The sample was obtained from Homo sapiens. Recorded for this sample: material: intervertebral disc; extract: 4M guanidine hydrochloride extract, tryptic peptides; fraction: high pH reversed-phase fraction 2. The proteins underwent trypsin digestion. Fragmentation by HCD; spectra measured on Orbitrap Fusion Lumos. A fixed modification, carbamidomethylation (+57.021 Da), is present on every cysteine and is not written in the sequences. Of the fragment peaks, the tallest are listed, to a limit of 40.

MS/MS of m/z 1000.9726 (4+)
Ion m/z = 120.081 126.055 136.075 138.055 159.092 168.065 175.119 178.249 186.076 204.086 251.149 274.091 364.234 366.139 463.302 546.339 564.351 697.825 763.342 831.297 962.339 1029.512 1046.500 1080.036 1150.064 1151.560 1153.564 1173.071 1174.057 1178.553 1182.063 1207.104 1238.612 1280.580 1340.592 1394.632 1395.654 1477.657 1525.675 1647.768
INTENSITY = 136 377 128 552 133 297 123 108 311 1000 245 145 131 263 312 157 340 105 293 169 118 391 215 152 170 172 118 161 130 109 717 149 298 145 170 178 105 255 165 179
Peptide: HLIVTPSGCGEQ[+0.9840]NMIGM[+15.9949]TPTVIAVHYLDETEQWEK 55%; alternatively HLIVTPSGCGEQN[+0.9840]MIGM[+15.9949]TPTVIAVHYLDETEQWEK 30%
Source protein: Complement C3 (C3, P01024)
Protein's organism: Homo sapiens
Labelled peaks, assuming the first:
- imm(Y), 136.075
- imm(W), 159.092
- b2+, 251.149
- b3+, 364.234
- b4+, 463.302
- b5-H2O+, 546.339
- b5+, 564.351
- b13++, 697.825
- b14++, 763.342
- y17++, 1029.512
- y18++, 1080.036
- y20-CH4SO++, 1150.064
- b11+, 1151.560
- y19++, 1153.564
- y20-H2O++, 1173.071
- y20++, 1182.063
- y21++, 1238.612
- b12+, 1280.580
- y10+, 1340.592
- b13+, 1394.632
- y11+, 1477.657
- b14+, 1525.675
- y13+, 1647.768